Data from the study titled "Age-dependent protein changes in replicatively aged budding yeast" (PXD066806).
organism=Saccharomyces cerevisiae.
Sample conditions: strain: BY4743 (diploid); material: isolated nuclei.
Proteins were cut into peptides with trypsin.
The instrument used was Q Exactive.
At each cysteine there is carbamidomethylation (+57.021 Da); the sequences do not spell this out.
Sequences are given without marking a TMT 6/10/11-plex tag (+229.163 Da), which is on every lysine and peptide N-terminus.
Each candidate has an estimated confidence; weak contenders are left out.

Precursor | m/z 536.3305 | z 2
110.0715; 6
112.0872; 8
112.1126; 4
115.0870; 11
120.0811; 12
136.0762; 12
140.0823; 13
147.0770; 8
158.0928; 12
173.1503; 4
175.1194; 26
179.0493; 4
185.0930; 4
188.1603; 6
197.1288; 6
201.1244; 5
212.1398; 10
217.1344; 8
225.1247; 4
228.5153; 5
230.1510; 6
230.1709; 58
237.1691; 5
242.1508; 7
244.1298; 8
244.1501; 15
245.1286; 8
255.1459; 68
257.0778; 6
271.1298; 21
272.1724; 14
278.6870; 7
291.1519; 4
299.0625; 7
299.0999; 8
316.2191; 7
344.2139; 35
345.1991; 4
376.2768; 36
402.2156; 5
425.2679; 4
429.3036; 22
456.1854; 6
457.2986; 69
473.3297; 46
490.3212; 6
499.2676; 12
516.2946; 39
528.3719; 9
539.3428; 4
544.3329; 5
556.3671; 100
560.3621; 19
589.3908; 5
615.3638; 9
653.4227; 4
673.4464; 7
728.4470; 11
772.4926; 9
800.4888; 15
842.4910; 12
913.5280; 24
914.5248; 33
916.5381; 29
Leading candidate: NLVPFPR, probability 99%
PTMs: only the fixed ones; Molecular formula: C48[13C]4H83N12[15N]O11; Monoisotopic mass: 1070.6440 Da; Source protein: Tubulin beta chain (TUB2, P02557); Residues: 256-262; Taxon: Saccharomyces cerevisiae; Observed mass: 1070.646 Da; Residues the ladder does not order: none
Assigned peaks: 175.12 is y1, 272.17 is y2, 516.29 is y4, 615.36 is y5, 728.45 is y6, 344.21 is b1, 457.30 is b2, 556.37 is b3, 653.42 is b4, 800.49 is b5, 158.09 is y1-NH3, 255.15 is y2-NH3, 402.22 is y3-NH3, 499.27 is y4-NH3, 539.34 is b3-NH3, 316.22 is a1, 429.30 is a2, 528.37 is a3, 772.49 is a5, 197.13 is internal VP, 217.13 is internal PF-CO, 245.13 is internal PF, 112.09 is imm. R-NH3, 120.08 is imm. F, 230.17 is tag ion